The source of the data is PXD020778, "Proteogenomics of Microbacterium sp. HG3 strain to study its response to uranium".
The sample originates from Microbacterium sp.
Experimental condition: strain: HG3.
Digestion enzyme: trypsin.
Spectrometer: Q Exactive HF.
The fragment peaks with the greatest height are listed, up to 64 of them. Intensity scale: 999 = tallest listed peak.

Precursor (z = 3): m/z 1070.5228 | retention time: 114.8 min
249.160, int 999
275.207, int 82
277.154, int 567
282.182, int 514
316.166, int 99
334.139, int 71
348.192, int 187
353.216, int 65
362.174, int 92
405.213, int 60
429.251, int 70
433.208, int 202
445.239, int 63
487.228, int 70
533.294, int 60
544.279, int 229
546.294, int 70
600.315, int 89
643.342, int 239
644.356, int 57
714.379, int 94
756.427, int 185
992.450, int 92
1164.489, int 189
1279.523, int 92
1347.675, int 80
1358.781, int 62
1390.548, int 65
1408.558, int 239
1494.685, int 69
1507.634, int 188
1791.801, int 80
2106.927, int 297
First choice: YIAPIAFDVIPFAGNLVEDGDNETDEEKK (90%)
Chemical formula: C144H217N33O50
Calculated monoisotopic mass: 3208.5452 Da
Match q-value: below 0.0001
Measured neutral mass: 3208.547 Da
Stretches of unproven order: Y1-I2, I5-I10, P11-A13, G14-L16, G20-D21, N22-D25
What each peak is: 249.160 [a2], 277.154 [b2], 282.182 [internal-IAP], 2106.927 [y19], 643.342 [internal-PIAFDV], 1408.558 [y12], 544.279 [internal-PIAFD], 433.208 [internal-AFDV], 1164.489 [y10], 1507.634 [y13], 348.192 [b3], 316.166 [internal-PFA], 1279.523 [y11], 992.450 [y8], 600.315 [internal-PFAGNL], 275.207 [y2], 1791.801 [y16], 334.139 [internal-AFD], 487.228 [internal-PFAGN], 429.251 [internal-PIAF], 1390.548 [y12-H2O], 353.216 [internal-APIA], 445.239 [b4], 533.294 [y4]